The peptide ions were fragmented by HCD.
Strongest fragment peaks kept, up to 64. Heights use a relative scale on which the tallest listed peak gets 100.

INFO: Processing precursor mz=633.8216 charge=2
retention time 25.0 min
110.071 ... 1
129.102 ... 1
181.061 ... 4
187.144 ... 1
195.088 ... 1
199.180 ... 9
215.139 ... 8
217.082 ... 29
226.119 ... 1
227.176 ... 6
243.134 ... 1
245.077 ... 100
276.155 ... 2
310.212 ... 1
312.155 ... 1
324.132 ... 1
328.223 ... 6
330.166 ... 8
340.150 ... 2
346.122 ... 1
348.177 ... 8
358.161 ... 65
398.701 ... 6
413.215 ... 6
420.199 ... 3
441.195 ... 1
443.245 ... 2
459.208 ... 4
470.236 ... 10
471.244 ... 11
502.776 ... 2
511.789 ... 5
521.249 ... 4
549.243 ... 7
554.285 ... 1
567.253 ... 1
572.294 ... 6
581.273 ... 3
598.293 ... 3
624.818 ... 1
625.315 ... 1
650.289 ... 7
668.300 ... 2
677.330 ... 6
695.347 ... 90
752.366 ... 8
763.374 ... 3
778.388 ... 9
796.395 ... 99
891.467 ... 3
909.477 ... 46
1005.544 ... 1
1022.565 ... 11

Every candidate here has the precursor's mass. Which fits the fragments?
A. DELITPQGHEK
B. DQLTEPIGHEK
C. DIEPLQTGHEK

DELITPQGHEK, listed as A. b and y ions matched: 15 for A, 3 for B and 5 for C.

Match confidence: 99%
Fragment assignments: {"b2": 245.077, "y7": 796.395, "y6": 695.347, "b3": 358.161, "y8": 909.477, "a2": 217.082, "b4": 471.244, "y9": 1022.565, "y4": 470.236, "y7-H2O": 778.388, "internal-LI-CO": 199.180, "a3": 330.166, "y6^2": 348.177, "internal-IT": 215.139, "internal-PQGHE": 549.243, "internal-LI": 227.176, "y7^2": 398.701, "internal-LIT": 328.223, "y3": 413.215, "y6-H2O": 677.330, "b5": 572.294, "y9^2": 511.789, "y5": 598.293, "internal-PQGH": 420.199, "y5-NH3": 581.273, "y8-H2O": 891.467, "y2": 276.155, "b3-H2O": 340.150, "y9-H2O^2": 502.776, "imm H": 110.071, "parent-H2O^2+i": 625.315, "parent-H2O^2": 624.818, "y9-NH3": 1005.544, "internal-LIT-H2O": 310.212, "internal-GH": 195.088, "internal-GHE": 324.132, "internal-EL": 243.134, "internal-IT-CO": 187.144, "b5-H2O": 554.285, "y1-H2O": 129.102, "internal-PQ": 226.119}